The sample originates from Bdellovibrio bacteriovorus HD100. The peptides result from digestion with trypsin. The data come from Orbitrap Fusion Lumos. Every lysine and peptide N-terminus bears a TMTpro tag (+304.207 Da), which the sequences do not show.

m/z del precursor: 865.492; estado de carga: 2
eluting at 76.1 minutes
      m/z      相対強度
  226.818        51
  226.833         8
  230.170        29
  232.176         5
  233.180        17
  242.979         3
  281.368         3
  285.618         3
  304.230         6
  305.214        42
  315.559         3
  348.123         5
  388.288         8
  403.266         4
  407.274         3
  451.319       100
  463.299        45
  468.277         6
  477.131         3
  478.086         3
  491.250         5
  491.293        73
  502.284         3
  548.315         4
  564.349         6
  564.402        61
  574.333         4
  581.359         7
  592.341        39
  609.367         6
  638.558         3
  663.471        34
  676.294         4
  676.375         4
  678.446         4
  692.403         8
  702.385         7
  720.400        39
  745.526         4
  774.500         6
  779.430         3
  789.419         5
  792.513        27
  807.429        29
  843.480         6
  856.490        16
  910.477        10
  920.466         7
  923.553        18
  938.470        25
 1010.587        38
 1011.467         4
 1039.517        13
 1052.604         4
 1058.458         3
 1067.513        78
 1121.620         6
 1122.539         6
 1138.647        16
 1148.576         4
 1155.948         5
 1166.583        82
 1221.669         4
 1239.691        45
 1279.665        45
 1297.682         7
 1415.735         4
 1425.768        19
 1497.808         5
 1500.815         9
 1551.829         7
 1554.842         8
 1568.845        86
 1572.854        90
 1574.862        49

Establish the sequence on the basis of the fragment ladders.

The precursor appears at m/z 865.492 with charge 2+; its neutral mass is 1728.969 Da.

The y series goes from the C-terminus, and its starting value is water plus a proton (19.018):
y1 451.319: +432.301 = K(+304.21)
y2 564.402: +113.083 = L/I
y3 663.471: +99.069 = V
y4 792.513: +129.042 = E
y5 923.553: +131.040 = M
y6 1010.587: +87.034 = S
y7 1138.647: +128.060 = Q
y8 1239.691: +101.044 = T
From the last y ion to the whole peptide (MH+): 490.29 = W with the terminal +304.21

Take a proton (1.007) as the start and read the b series from the N-terminus:
b1 491.293: +490.286 = W with the terminal +304.21
b2 592.341: +101.048 = T
b3 720.400: +128.059 = Q
b4 807.429: +87.029 = S
b5 938.470: +131.041 = M
b6 1067.513: +129.043 = E
b7 1166.583: +99.070 = V
b8 1279.665: +113.082 = L/I
From the final b ion to the full peptide (MH+, water subtracted): 432.30 = K(+304.21)

Peptide matched to the spectrum: WTQSMEVLK, computed mass 1728.973 Da. Note that the steps do not separate L from I.

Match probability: 0.99
Annotation:
mz,ion
451.319,y1
1166.583,b7
1067.513,b6
491.293,b1
564.402,y2
1279.665,b8
1239.691,y8
463.299,a1
305.214,cleaved tag
592.341,b2
720.400,b3
1010.587,y6
663.471,y3
807.429,b4
792.513,y4
938.470,b5
923.553,y5
1138.647,y7
856.490,prec-H2O^2
1039.517,a6
910.477,a5
692.403,a3
702.385,b3-H2O
920.466,b5-H2O
774.500,y4-H2O
1121.620,y7-NH3
564.349,a2
789.419,b4-H2O
348.123,SME internal
574.333,b2-H2O
1148.576,b7-H2O